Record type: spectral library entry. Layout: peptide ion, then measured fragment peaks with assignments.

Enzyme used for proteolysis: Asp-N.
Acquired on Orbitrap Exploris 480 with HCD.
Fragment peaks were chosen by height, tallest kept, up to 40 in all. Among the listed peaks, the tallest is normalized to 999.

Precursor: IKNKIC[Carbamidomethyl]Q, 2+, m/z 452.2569
129.102,999
130.050,86 [y1-NH3]
133.043,24 [C(cam) immonium]
147.077,153 [y1]
197.165,18
201.124,29
225.160,21 [b2-NH3]
226.118,63
242.187,40 [b2]
243.145,134 [KN internal]
274.122,53 [IC[Carbamidomethyl] internal]
289.098,45 [y2-H2O]
290.081,34 [y2-NH3]
307.107,199 [y2]
338.220,41 [b3-H2O]
339.204,36 [b3-NH3]
356.230,144 [b3]
387.201,136 [y6-NH3++]
390.207,24
390.456,18
394.214,17
395.716,230 [y6++]
395.746,20
420.192,40 [y3]
444.247,20
466.315,37 [b4-H2O]
484.325,53 [b4]
499.234,18
514.259,19
516.261,72 [NKIC[Carbamidomethyl] internal]
548.287,87 [y4]
579.399,20 [b5-H2O]
597.408,23 [b5]
627.331,20
644.358,50
645.302,31 [y5-NH3]
662.330,385 [y5]
699.418,18
773.396,27 [y6-NH3]
790.425,241 [y6]
Confidence: very strong, 99%